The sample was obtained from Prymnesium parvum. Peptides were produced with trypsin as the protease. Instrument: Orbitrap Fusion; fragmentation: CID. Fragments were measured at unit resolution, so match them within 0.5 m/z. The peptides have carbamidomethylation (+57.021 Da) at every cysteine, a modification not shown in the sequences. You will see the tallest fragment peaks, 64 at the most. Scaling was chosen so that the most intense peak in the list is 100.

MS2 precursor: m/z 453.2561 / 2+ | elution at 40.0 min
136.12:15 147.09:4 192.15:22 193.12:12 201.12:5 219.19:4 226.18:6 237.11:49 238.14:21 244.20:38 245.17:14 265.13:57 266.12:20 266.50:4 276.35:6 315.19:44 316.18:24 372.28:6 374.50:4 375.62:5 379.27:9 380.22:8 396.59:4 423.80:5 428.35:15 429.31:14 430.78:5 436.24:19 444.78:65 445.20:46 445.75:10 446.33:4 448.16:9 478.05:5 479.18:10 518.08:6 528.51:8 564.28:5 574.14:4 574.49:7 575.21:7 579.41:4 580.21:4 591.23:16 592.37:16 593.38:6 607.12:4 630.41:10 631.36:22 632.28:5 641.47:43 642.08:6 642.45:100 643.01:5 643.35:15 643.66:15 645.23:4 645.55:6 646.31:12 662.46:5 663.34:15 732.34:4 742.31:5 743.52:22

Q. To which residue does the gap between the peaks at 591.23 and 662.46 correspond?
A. The match is alanine (A): gap 71.23, residue mass 71.04.

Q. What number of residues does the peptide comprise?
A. It contains 8 residues.

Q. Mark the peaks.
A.
| m/z | ion |
|---|---|
| 147.09 | y1 |
| 244.20 | y2 |
| 315.19 | y3 |
| 428.35 | y4 |
| 641.47 | y6 |
| 265.13 | b2 |
| 379.27 | b3 |
| 591.23 | b5 |
| 662.46 | b6 |
| 226.18 | y2-H2O |
| 237.11 | a2 |
| 445.20 | precursor-NH3++ |

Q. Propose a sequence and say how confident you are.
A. YTNVLAPK [99%]